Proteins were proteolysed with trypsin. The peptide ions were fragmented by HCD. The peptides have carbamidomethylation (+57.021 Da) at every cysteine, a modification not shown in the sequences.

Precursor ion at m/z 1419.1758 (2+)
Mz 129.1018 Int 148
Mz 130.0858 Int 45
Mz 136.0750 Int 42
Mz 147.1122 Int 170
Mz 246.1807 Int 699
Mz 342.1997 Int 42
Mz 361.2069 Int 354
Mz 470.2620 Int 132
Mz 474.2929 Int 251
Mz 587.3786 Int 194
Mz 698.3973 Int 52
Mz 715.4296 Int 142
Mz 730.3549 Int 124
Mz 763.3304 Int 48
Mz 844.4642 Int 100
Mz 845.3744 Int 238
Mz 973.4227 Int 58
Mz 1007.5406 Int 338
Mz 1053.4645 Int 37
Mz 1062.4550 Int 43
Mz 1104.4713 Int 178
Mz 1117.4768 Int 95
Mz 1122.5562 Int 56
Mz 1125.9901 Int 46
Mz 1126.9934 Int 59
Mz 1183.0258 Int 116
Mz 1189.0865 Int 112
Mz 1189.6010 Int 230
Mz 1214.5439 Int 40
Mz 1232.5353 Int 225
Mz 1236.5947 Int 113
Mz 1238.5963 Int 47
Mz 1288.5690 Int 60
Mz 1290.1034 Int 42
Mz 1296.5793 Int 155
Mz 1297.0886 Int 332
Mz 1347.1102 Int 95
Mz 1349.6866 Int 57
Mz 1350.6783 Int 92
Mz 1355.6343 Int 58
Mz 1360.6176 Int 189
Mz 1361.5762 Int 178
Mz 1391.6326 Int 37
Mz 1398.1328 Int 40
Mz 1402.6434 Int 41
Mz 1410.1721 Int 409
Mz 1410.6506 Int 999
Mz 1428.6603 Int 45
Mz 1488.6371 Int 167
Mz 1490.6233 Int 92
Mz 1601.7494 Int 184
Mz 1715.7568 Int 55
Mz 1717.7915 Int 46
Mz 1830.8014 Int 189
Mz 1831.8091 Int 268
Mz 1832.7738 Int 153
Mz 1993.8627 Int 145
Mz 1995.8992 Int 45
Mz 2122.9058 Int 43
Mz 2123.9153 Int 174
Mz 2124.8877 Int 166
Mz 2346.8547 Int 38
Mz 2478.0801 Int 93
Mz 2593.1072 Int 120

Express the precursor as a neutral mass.
2836.337 Da [(m/z − 1.00728) × 2].

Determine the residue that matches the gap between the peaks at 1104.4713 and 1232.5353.
Between the peaks lies a gap of 128.0640, matching glutamine (Q), for which the residue mass is 128.0586.

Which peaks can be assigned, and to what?
m/z 147.11: y1
m/z 246.18: y2
m/z 361.21: y3
m/z 474.29: y4
m/z 587.38: y5
m/z 715.43: y6
m/z 844.46: y7
m/z 1007.54: y8
m/z 1122.56: y9
m/z 1236.59: y10
m/z 1349.69: y11
m/z 1189.09: y19^2
m/z 730.35: b6
m/z 845.37: b7
m/z 973.42: b8
m/z 1104.47: b9
m/z 1232.54: b10
m/z 1360.62: b11
m/z 1488.64: b12
m/z 1601.75: b13
m/z 1715.76: b14
m/z 1830.80: b15
m/z 1993.86: b16
m/z 2122.91: b17
m/z 1125.99: b18^2
m/z 1296.58: b21^2
m/z 129.10: y1-H2O
m/z 130.09: y1-NH3
m/z 698.40: y6-NH3
m/z 1214.54: b10-H2O
m/z 1053.46: b17-NH3^2
m/z 1117.48: b18-NH3^2
m/z 1410.17: precursor-H2O^2
m/z 1410.65: precursor-NH3^2
m/z 342.20: internal-LLD
m/z 470.26: internal-QLLD
m/z 136.08: imm Y
m/z 1297.09: b21^2 M+1
m/z 1350.68: y11 M+1
m/z 1831.81: b15 M+1

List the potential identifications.
EMAEIRDQMQQQLNDYEQLLDVK (confidence 99%)

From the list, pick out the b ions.
b6, b7, b8, b9, b10, b11, b12, b13, b14, b15, b16, b17, b18 and b21.